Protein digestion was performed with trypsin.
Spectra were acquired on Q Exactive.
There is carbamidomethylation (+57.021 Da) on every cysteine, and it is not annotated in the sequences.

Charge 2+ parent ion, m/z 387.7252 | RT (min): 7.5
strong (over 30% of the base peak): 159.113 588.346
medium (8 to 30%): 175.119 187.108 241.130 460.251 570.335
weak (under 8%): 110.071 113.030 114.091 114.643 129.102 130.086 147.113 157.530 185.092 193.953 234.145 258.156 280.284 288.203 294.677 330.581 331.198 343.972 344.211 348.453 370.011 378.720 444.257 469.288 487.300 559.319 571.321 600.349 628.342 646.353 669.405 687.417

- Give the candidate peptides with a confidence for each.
  SVTRPSK
Confidence: 0.99
Runners-up: n/a

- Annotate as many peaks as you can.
  159.11 = a2; 588.35 = y5; 187.11 = b2; 570.34 = y5-H2O; 331.20 = y3; 129.10 = y1-H2O; 258.16 = int. TR; 571.32 = y5-NH3; 487.30 = y4; 147.11 = y1; 344.21 = y6++; 628.34 = b6; 687.42 = y6; 444.26 = b4; 130.09 = y1-NH3; 669.41 = y6-H2O; 294.68 = y5++; 600.35 = a6; 378.72 = parent-H2O++; 185.09 = int. PS; 469.29 = y4-H2O; 234.15 = y2

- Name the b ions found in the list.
  b2, b4 and b6.